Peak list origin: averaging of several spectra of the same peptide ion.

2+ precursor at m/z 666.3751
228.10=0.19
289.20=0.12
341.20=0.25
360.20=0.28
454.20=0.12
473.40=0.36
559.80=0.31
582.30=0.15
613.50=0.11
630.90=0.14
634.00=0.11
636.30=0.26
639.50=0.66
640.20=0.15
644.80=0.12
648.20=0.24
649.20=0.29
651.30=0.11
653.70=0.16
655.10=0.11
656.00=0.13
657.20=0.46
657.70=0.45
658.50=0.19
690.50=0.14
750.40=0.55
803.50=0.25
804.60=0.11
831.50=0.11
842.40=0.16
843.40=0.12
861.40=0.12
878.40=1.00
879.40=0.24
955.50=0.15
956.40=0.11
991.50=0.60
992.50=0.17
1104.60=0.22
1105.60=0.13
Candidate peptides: {"LNIIQNYLANR": "very strong, 99%"}
PTMs: none
Share of listed intensity explained: 58%
Bond coverage: 8 of 10
Species: Schizosaccharomyces pombe
Explained peaks:
228.10=0.19 "b2"
289.20=0.12 "y2"
341.20=0.25 "b3"
360.20=0.28 "y3"
454.20=0.12 "b4"
473.40=0.36 "y4"
559.80=0.31 "none"
582.30=0.15 "b5"
613.50=0.11 "none"
630.90=0.14 "none"
634.00=0.11 "none"
636.30=0.26 "y5"
639.50=0.66 "none"
640.20=0.15 "none"
644.80=0.12 "none"
648.20=0.24 "none"
649.20=0.29 "none"
651.30=0.11 "none"
653.70=0.16 "none"
655.10=0.11 "none"
656.00=0.13 "none"
657.20=0.46 "parent-H2O++"
657.70=0.45 "none"
658.50=0.19 "none"
690.50=0.14 "none"
750.40=0.55 "y6"
803.50=0.25 "none"
804.60=0.11 "none"
831.50=0.11 "none"
842.40=0.16 "b7-NH3"
843.40=0.12 "none"
861.40=0.12 "y7-NH3"
878.40=1.00 "y7"
879.40=0.24 "y7 iso1"
955.50=0.15 "b8-NH3"
956.40=0.11 "b8-NH3 iso1"
991.50=0.60 "y8"
992.50=0.17 "y8 iso1"
1104.60=0.22 "y9"
1105.60=0.13 "y9 iso1"

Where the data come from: The biological material was derived from Schizosaccharomyces pombe. Peptides were fragmented with CID. Fragment masses are of low resolution, good to about 0.5 m/z.